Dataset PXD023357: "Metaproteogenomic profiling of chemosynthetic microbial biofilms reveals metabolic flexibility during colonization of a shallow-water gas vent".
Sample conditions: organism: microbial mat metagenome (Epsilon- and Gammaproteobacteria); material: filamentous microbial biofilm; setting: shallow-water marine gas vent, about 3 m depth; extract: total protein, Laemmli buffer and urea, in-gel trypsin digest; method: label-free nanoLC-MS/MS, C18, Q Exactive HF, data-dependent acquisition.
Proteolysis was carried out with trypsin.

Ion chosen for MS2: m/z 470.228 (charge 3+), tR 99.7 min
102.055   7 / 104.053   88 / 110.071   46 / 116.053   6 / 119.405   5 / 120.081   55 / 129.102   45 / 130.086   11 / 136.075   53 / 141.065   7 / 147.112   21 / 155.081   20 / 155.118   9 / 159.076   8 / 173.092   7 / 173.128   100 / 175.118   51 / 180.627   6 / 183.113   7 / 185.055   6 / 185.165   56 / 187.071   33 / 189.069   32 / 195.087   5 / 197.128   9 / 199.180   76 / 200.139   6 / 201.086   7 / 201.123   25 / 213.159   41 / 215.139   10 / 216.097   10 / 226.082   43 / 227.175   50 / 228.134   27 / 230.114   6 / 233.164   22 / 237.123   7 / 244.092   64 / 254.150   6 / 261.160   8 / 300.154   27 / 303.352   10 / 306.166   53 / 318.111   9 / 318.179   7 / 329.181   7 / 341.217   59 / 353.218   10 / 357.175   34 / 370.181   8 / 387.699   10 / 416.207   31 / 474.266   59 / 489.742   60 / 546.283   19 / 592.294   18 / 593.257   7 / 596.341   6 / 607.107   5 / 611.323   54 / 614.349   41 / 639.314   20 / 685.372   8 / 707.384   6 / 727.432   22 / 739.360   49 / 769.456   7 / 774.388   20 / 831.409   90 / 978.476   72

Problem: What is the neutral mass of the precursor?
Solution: That works out to 1407.662 Da: (m/z − 1.00728) × 3.

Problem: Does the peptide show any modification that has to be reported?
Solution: No, nothing to report.

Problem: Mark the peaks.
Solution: 175.118: y1 +R; 474.266: y4 +GLE; 611.323: y5 +H; 306.166: y5^2; 774.388: y6 +Y; 387.699: y6^2; 831.409: y7 +G; 416.207: y7^2; 978.476: y8 +F; 489.742: y8^2; 546.283: y9^2 +L; 639.314: y11^2 +GE; 189.069: b2 +MG; 318.111: b3 +E; 159.076: int GE-28; 187.071: int GE; 195.087: int HG; 233.164: int LF-28; 261.160: int LF; 300.154: int GEL; 318.179: int LFG; 102.055: imm E; 104.053: imm M; 110.071: imm H; 120.081: imm F; 136.075: imm Y

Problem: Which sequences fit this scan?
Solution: MGELFGYHGLER
Assignment confidence: confident

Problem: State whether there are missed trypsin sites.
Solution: The peptide contains none.

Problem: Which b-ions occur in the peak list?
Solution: b2 and b3.

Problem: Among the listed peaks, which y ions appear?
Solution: y1, y4, y5, y6, y7, y8, y9 and y11.

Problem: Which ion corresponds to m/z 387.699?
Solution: m/z 387.699: y6^2, the last 6 residues (YHGLER), charge 2+.